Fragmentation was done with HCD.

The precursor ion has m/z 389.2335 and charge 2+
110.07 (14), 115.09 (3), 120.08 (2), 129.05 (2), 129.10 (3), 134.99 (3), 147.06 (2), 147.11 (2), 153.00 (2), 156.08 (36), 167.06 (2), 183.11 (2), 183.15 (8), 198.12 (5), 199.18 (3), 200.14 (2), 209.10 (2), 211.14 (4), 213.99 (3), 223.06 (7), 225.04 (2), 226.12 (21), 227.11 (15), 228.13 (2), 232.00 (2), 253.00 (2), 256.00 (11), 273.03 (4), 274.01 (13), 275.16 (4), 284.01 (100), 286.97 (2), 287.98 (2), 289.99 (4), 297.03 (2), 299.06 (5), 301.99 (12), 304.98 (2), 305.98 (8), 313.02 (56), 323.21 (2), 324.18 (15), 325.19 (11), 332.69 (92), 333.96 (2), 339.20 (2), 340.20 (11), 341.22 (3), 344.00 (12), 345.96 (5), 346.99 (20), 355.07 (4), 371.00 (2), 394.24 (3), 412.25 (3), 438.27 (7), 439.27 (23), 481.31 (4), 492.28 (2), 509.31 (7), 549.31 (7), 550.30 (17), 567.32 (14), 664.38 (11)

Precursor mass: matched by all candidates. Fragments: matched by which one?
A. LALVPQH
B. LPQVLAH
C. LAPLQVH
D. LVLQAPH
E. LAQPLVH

B.

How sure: confident
Matched peaks: 110.07 immonium H | 156.08 y1 | 183.15 a2 | 198.12 PQ-28 internal | 200.14 QV-28 internal | 209.10 y2-18 | 211.14 b2 | 226.12 PQ internal | 227.11 y2 | 228.13 QV internal | 324.18 y6-17^2 | 325.19 PQV internal | 332.69 y6^2 | 339.20 b3 | 340.20 y3 | 341.22 QVL internal | 412.25 QVLA internal | 438.27 b4 | 439.27 y4 | 509.31 PQVLA internal | 550.30 y5-17 | 567.32 y5 | 664.38 y6